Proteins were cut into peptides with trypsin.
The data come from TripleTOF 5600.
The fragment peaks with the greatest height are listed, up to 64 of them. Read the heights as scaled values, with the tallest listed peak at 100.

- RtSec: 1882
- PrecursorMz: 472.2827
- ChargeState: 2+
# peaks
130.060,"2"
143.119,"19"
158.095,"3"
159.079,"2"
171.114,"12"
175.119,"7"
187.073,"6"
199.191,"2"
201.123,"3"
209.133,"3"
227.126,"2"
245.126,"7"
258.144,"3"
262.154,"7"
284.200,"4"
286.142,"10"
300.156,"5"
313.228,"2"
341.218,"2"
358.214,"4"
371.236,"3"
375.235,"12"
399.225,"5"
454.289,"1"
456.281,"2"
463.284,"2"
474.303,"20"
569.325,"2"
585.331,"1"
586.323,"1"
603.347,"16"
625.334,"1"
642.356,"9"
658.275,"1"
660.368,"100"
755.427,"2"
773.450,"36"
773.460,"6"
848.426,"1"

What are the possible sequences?
GLIGEVISR (secure, 99%)

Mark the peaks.
660.368 y(6)
773.450 y(7)
474.303 y(4)
143.119 a(2)
603.347 y(5)
375.235 y(3)
171.114 b(2)
286.142 GEV internal
642.356 y(6)-H2O
262.154 y(2)
245.126 y(2)-NH3
175.119 y(1)
187.073 GE internal
300.156 IGE internal
399.225 IGEV internal
284.200 b(3)
358.214 y(3)-NH3
201.123 IS internal
158.095 y(1)-NH3
341.218 b(4)
463.284 precursor-H2O²⁺
755.427 y(7)-H2O
569.325 b(6)
585.331 y(5)-H2O
586.323 y(5)-NH3

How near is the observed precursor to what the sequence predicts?
The calculated m/z equals 472.2822; accordingly, the error equals +1.1 ppm.

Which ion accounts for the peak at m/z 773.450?
The annotation at m/z 773.450 is y(7), which stands for the last 7 residues (IGEVISR), charge 1+.

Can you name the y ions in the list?
y1, y2, y3, y4, y5, y6 and y7.